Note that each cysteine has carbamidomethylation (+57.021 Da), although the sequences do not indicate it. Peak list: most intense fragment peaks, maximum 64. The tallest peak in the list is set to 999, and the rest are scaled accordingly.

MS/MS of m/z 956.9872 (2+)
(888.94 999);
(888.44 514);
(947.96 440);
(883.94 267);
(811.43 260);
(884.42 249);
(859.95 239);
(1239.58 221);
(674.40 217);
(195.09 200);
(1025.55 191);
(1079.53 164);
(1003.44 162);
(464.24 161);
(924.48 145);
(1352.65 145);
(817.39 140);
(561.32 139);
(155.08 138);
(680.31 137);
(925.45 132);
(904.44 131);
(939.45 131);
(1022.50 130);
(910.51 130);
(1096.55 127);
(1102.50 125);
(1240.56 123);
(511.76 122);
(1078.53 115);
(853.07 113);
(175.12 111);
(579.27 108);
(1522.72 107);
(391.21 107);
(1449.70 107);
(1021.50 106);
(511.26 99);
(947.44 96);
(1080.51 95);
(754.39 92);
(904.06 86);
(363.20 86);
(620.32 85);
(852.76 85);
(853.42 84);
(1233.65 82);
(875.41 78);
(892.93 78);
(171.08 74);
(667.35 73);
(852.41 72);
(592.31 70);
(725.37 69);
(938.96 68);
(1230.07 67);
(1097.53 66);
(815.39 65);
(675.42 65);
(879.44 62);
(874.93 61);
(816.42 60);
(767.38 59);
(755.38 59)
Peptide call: HGPVGLLHVDAHTDTTDK (99%)
Modifications: none | Mass error: +8.3 ppm | Bonds covered: 13 of 17 | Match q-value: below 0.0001 | Source protein: Guanidino acid hydrolase, mitochondrial (AGMAT, Q9BSE5) | Protein's organism: Homo sapiens | Order not shown by the fragments: G5-L6, A11-H12, T15-D17
Matched peaks: 888.94 -> y17^2+ 13C, 888.44 -> y17^2+, 947.96 -> precursor-18^2+, 883.94 -> b17^2+, 811.43 -> y15^2+, 859.95 -> y16^2+, 1239.58 -> y11, 674.40 -> b7, 195.09 -> b2, 1025.55 -> b10, 1003.44 -> y9, 464.24 -> y4, 1352.65 -> y12, 817.39 -> b16-18^2+, 561.32 -> b6, 155.08 -> GP internal, 680.31 -> y6, 910.51 -> b9, 1102.50 -> y10, 579.27 -> y5, 1522.72 -> y14, 391.21 -> b4, 1449.70 -> b14, 1233.65 -> b12, 725.37 -> b14^2+, 879.44 -> y17-18^2+, 874.93 -> b17-18^2+

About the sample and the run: The sample analysed here came from Homo sapiens. FFPE sections deparaffinized (xylene, ethanol series), lysed/reduced/alkylated at 99°C, trypsin digested, C18 desalted; EASY-nLC 1200 C18 75 min gradient on Q Exactive HF-X, DDA, HCD. Recorded for this sample: material: kidney biopsy, formalin-fixed paraffin-embedded; clinical group: focal segmental glomerulosclerosis (children). Protein cleavage by trypsin. Fragment ions were generated by HCD.